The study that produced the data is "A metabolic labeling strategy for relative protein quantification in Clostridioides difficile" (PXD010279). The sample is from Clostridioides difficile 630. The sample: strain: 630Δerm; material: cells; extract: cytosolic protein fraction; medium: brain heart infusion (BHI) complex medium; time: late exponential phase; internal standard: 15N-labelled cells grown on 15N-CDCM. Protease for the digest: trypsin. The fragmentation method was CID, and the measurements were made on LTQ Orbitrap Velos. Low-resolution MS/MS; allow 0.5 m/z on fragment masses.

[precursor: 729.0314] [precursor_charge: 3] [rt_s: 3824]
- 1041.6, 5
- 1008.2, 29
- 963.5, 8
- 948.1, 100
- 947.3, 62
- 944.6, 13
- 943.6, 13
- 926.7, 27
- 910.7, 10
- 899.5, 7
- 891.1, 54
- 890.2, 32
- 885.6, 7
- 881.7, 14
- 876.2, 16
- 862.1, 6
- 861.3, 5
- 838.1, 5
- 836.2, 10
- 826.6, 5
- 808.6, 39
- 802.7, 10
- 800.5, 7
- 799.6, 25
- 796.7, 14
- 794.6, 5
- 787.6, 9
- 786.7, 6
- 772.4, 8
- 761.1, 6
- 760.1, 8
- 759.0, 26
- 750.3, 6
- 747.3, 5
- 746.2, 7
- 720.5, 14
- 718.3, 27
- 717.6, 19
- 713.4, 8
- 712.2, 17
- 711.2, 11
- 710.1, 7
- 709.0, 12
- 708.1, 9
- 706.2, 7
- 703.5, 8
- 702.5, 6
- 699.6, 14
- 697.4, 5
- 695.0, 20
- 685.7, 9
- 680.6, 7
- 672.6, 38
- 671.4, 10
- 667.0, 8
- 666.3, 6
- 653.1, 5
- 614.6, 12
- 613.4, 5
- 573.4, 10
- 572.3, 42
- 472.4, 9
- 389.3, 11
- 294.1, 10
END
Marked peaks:
b12++	572.3
y17-H2O++	826.6
y9++ or b10++	472.4
y9 or b10	943.6
Best hit: GMEVVDTGGPISVPVGDETLGR
ID confidence: 0.60
Could also be: none of these 0.40
Precursor neutral mass: 2184.072 Da